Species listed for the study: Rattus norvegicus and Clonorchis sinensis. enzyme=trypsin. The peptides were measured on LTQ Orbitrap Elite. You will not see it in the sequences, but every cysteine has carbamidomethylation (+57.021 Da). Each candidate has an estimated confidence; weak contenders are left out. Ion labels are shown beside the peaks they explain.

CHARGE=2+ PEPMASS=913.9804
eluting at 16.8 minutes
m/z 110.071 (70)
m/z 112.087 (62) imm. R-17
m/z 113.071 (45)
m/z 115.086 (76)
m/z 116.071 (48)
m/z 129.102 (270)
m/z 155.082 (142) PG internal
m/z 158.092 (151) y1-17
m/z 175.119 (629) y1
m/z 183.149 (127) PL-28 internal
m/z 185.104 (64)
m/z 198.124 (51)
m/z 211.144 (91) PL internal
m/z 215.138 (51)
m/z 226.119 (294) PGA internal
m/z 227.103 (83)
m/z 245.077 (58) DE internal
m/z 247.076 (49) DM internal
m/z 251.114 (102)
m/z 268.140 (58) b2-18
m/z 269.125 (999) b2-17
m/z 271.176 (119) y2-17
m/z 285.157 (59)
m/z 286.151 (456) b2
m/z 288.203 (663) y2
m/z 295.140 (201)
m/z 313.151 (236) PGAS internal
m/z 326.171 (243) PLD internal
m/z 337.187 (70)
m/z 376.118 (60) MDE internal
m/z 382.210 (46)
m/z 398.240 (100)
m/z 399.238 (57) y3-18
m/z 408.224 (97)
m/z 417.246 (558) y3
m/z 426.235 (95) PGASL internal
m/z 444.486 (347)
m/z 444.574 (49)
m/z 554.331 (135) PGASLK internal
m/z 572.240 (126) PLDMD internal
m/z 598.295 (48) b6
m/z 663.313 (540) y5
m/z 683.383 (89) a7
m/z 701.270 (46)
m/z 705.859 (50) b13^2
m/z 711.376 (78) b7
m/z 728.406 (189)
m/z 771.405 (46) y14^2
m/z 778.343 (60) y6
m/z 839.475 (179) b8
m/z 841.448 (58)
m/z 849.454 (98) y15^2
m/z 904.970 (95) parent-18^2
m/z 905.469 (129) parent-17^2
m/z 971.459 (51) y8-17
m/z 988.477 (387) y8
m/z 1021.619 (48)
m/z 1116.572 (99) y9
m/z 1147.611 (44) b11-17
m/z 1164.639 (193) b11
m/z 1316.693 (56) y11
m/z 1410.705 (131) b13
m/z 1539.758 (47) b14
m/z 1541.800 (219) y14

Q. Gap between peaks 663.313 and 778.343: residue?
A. The two peaks differ by 115.030; this matches aspartate (D), residue mass 115.027.

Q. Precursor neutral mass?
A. It comes to 1825.946 Da, via (m/z − 1.00728) × 2.

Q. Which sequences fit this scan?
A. ERPGASLKPLDMDELR, 99%

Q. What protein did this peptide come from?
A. Pyruvate carboxylase (CSKR_100146, A0A8T1LZE6, Clonorchis sinensis), residues 983 to 998.

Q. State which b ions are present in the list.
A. b2, b6, b7, b8, b11, b13 and b14.

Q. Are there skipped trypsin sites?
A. Zero.

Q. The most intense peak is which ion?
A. You are looking at b2-17 at m/z 269.125, which corresponds to the first 2 residues (ER), charge 1+ after loss of ammonia.